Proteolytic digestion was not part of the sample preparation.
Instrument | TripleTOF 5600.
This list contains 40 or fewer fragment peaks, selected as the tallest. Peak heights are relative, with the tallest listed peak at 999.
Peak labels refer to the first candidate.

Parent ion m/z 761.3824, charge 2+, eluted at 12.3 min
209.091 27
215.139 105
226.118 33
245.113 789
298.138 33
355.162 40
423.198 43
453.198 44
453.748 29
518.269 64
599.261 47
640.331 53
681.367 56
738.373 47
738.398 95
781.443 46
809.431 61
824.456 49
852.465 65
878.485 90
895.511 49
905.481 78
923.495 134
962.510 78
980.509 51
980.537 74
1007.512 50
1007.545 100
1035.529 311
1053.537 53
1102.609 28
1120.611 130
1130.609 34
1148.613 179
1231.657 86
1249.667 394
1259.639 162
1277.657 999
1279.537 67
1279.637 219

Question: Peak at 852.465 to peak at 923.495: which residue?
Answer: Observed 71.030, residue mass 71.037, matched to alanine (A).

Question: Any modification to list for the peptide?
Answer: No modifications to list.

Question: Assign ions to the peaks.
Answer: 215.14 a2; 226.12 int AGP; 245.11 y2; 355.16 int GPAE; 518.27 y11-H2O^2; 599.26 y6; 852.47 b8; 905.48 b9-H2O; 923.50 b9; 962.51 b10-H2O; 980.51 b10; 1035.53 y11-H2O; 1053.54 y11; 1120.61 a12; 1130.61 b12-H2O; 1148.61 b12; 1249.67 a13; 1259.64 b13-H2O; 1277.66 b13; 1279.64 y13

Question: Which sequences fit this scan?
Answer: ELPEGRGLAGPAEPE - very high

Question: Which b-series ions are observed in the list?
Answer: b8, b9, b10, b12 and b13.

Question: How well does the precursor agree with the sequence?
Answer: We calculate m/z 761.3808, so the error is +2.1 ppm.

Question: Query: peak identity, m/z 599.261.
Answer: The ion at m/z 599.261 is y6, corresponding to the last 6 residues (GPAEPE), charge 1+.

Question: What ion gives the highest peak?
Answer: m/z 1277.657 is identified as b13, representing the first 13 residues (ELPEGRGLAGPAE), charge 1+.